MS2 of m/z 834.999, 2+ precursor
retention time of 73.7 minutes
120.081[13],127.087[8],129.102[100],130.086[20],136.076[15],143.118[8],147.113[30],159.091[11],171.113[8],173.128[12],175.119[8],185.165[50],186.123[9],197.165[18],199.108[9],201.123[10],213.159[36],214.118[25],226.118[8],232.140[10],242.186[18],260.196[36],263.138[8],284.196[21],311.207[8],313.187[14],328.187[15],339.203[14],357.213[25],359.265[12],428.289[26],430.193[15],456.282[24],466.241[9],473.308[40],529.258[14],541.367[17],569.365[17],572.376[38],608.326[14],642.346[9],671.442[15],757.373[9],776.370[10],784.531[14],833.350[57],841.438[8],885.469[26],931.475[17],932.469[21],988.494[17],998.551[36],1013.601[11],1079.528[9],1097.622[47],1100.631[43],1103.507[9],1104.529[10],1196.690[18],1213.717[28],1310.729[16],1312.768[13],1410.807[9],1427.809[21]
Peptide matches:
* KLDVLSNDLVVNVLK - 99%
Modified residues: none | Chemical formula: C75H133N19O23 | Calculated mass: 1667.9822 Da | Share of listed intensity explained: 69% | Bonds covered: 12 of 14 | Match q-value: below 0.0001 | Neutral mass: 1667.983 Da | Residues whose order the peaks leave open: K1-L2, N7-D8
Matched peaks: y1-H2O = 129.102, y1-NH3 = 130.086, y1 = 147.113, int. LS-CO = 173.128, int. VL-CO = 185.165, int. VN-CO = 186.123, int. LS = 201.123, int. VL = 213.159, int. VN = 214.118, b2 = 242.186, y2 = 260.196, int. VVN = 313.187, int. LDV = 328.187, b3-H2O = 339.203, b3 = 357.213, y3 = 359.265, a4 = 428.289, int. LSND = 430.193, b4 = 456.282, y4 = 473.308, a5 = 541.367, b5 = 569.365, y5 = 572.376, y6 = 671.442, y7 = 784.531, b8 = 885.469, b9 = 998.551, y9 = 1013.601, b10 = 1097.622, y10 = 1100.631, b11 = 1196.690, y11 = 1213.717, b12 = 1310.729, y13 = 1427.809

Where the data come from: Sample source (organism): Ovis aries. The sample: strain: hair sheep. The proteins had been digested by trypsin. The mass spectrometer was Q Exactive Plus.